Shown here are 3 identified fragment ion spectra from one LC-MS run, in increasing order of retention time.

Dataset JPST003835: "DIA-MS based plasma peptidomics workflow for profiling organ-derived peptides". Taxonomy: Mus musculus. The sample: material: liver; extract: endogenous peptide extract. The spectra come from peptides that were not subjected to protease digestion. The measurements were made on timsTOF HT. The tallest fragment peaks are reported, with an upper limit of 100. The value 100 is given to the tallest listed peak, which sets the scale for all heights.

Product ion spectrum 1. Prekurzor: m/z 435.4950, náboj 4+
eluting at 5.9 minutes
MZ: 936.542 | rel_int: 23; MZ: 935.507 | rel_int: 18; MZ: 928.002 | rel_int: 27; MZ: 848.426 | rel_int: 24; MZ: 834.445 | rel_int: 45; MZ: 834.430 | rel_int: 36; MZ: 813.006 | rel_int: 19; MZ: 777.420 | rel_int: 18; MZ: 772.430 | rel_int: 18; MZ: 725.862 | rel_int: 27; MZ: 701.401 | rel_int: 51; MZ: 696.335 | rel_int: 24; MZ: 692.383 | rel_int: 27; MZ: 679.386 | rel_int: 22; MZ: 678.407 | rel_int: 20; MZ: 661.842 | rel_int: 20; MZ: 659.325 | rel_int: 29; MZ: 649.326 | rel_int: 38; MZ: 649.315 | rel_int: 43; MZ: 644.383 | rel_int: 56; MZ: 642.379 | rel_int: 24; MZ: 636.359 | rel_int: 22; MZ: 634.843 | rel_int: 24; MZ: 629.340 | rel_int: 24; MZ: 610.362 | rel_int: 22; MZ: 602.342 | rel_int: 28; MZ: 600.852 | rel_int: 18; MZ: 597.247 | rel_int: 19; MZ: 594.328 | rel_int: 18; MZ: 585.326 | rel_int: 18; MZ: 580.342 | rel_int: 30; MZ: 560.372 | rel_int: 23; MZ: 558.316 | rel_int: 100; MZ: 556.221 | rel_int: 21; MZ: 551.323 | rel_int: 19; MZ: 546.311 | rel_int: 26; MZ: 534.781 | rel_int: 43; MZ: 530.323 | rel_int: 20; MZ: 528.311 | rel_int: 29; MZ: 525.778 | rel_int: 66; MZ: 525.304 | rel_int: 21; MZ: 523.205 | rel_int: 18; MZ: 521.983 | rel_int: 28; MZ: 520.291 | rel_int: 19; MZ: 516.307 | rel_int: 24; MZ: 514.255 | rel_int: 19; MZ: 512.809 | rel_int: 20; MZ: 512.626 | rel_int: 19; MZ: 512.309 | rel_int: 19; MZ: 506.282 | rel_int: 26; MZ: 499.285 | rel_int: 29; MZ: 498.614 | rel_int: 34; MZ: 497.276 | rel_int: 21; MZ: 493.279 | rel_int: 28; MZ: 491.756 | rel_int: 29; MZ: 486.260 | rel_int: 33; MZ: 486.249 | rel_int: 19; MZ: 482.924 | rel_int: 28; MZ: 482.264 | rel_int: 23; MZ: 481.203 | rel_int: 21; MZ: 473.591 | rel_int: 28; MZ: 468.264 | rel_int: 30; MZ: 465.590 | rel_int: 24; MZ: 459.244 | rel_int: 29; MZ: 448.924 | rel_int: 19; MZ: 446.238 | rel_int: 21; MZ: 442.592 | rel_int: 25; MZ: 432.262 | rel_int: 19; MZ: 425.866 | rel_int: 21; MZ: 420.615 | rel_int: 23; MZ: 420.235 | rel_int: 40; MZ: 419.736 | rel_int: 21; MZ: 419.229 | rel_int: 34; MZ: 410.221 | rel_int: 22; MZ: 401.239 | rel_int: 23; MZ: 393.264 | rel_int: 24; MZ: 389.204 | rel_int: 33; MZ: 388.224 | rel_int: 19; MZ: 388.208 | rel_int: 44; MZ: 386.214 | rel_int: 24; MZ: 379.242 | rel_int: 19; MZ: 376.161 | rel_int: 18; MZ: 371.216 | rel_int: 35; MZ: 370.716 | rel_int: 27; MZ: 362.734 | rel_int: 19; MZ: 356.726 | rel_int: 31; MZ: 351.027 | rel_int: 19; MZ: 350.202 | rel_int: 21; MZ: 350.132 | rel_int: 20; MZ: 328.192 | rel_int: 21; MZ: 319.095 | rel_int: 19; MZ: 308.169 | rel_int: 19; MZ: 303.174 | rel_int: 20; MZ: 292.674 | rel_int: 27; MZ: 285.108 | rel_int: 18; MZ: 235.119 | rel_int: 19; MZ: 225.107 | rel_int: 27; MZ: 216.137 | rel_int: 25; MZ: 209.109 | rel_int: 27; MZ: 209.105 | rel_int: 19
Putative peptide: LHHAVIPHGKGGRSSVS
Chance of being right: 0.99
Calculated monoisotopic mass: 1737.9387 Da
Error: +7.0 ppm
Share of listed intensity explained: 17%
Bonds covered: 8 of 16
Residues the ladder does not order: L1-H3, G11-S17
Peak labels:
649.326 y7
777.420 y8
834.445 y9
486.260 y10(2+)
534.781 y11(2+)
388.208 b3
459.244 b4
558.316 b5
525.778 y11-H2O(2+)
594.328 b12-NH3(2+)
530.323 a5

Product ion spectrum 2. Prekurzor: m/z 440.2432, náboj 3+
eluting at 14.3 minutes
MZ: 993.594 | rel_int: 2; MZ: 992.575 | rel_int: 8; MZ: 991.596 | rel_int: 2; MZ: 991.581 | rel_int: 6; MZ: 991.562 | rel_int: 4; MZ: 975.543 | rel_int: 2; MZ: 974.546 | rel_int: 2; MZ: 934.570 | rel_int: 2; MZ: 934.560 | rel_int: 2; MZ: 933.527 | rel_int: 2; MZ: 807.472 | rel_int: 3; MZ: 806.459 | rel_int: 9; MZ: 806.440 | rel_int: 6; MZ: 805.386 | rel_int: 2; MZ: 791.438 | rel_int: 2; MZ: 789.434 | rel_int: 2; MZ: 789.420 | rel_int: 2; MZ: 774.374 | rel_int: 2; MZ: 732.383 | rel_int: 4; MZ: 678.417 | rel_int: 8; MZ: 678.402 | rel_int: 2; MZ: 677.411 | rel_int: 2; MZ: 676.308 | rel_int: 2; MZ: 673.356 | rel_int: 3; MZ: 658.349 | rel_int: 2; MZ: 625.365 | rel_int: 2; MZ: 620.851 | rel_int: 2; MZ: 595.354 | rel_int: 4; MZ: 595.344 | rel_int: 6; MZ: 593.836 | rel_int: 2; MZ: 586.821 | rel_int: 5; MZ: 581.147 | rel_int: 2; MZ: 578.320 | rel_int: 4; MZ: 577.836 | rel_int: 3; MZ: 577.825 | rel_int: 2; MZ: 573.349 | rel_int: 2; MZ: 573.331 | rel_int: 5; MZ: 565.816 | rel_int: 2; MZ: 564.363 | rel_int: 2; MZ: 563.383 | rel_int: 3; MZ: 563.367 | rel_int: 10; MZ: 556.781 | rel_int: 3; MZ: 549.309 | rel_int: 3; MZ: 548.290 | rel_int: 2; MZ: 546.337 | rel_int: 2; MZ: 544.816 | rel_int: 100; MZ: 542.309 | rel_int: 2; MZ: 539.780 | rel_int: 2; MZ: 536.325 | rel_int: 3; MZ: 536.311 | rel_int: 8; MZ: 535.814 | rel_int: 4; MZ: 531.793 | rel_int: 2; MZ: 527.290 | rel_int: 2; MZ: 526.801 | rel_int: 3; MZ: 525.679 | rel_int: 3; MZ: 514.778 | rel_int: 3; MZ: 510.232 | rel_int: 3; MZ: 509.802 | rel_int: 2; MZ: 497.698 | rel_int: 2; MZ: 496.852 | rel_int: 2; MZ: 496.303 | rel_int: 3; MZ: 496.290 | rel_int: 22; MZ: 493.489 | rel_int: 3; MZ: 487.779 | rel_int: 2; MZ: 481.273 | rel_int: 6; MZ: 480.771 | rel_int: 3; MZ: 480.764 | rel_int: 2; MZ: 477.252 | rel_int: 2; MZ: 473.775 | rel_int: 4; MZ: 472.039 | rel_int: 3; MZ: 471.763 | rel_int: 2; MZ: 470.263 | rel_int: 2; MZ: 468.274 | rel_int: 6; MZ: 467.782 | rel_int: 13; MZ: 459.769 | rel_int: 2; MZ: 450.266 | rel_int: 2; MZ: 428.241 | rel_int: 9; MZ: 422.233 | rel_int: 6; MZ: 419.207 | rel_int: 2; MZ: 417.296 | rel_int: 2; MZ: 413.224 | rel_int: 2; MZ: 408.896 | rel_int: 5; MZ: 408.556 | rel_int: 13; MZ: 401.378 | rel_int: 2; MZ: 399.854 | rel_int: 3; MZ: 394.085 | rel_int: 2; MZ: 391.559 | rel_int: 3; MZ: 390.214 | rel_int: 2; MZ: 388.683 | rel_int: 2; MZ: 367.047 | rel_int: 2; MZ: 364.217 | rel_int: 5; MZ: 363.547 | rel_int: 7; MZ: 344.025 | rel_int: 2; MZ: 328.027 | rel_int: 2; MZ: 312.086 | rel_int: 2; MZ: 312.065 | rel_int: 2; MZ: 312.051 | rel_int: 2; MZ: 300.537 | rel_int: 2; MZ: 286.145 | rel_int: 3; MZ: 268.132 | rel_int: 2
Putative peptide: (ac)-STPGKENFRLK
Chance of being right: 0.99
Calculated monoisotopic mass: 1317.7041 Da
Error: +2.8 ppm
Share of listed intensity explained: 45%
Bonds covered: 7 of 10
Residues the ladder does not order: F8-K11
Peak labels:
563.367 y4
677.411 y5
806.459 y6
934.560 y7
467.782 y7(2+)
991.562 y8
496.290 y8(2+)
544.816 y9(2+)
363.547 y9(3+)
595.344 y10(2+)
546.337 y4-NH3
789.420 y6-NH3
974.546 y8-NH3
487.779 y8-NH3(2+)
535.814 y9-H2O(2+)
536.311 y9-NH3(2+)
586.821 y10-NH3(2+)
975.543 y8-NH3+i

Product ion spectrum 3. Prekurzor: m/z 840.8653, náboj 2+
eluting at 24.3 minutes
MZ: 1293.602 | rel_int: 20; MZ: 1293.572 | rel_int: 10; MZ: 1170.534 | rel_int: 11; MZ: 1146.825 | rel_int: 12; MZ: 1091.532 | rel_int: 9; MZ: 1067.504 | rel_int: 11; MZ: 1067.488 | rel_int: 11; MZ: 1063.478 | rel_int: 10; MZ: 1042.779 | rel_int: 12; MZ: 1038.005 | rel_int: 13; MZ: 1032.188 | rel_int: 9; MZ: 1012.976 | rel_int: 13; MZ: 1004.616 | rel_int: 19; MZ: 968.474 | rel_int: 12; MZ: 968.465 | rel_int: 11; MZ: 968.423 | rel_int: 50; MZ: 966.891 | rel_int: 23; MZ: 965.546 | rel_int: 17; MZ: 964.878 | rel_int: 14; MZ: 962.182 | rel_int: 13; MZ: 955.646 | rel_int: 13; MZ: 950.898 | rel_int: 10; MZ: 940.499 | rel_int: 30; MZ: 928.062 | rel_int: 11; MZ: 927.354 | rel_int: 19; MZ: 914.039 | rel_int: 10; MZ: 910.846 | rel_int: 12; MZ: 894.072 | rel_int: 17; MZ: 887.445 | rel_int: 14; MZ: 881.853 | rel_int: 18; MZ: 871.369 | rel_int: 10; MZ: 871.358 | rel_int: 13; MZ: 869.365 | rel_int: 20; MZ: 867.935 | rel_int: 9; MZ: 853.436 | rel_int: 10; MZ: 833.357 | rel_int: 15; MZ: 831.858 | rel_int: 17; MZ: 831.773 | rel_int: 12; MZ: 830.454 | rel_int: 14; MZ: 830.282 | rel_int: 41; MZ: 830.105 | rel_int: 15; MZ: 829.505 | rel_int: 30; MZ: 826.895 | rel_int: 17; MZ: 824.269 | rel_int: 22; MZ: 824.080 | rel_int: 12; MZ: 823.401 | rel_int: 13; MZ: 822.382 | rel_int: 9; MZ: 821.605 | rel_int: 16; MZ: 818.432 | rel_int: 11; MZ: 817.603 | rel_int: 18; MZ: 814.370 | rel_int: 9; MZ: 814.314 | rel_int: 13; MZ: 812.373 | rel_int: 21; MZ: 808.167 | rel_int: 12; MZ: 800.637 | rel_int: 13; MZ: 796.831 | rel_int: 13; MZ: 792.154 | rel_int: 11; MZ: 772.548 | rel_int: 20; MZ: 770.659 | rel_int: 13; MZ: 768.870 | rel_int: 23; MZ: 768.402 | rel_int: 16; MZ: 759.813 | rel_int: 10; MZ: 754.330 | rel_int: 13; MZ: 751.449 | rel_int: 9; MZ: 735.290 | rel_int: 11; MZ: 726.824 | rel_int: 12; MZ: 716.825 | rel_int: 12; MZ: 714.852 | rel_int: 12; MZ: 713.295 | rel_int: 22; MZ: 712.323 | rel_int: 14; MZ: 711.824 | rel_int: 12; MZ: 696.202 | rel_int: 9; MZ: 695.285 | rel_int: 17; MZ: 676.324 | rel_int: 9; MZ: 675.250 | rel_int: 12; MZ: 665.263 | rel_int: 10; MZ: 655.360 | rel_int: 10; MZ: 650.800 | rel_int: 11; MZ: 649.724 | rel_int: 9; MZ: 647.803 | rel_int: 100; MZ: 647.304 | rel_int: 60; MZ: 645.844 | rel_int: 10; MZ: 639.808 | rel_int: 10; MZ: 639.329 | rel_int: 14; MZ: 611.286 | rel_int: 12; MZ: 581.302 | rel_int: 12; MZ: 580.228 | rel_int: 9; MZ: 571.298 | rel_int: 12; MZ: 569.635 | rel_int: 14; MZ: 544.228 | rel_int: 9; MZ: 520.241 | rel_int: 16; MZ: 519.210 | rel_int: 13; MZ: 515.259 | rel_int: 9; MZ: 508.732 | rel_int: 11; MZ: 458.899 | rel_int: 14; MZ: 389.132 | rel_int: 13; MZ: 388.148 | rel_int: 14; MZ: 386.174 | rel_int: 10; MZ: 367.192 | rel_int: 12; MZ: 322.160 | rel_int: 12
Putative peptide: EEEPEVVDSFDTER
Chance of being right: 0.99
Calculated monoisotopic mass: 1679.7162 Da
Error: -0.1 ppm
Share of listed intensity explained: 19%
Bonds covered: 7 of 13
Residues the ladder does not order: P4-E5, S9-F10, D11-R14
Peak labels:
520.241 y4
754.330 y6
869.365 y7
968.423 y8
1067.504 y9
1293.602 y11
647.304 y11(2+)
711.824 y12(2+)
713.295 b6
812.373 b7
695.285 b6-H2O
831.858 parent-H2O(2+)
712.323 y12(2+)+i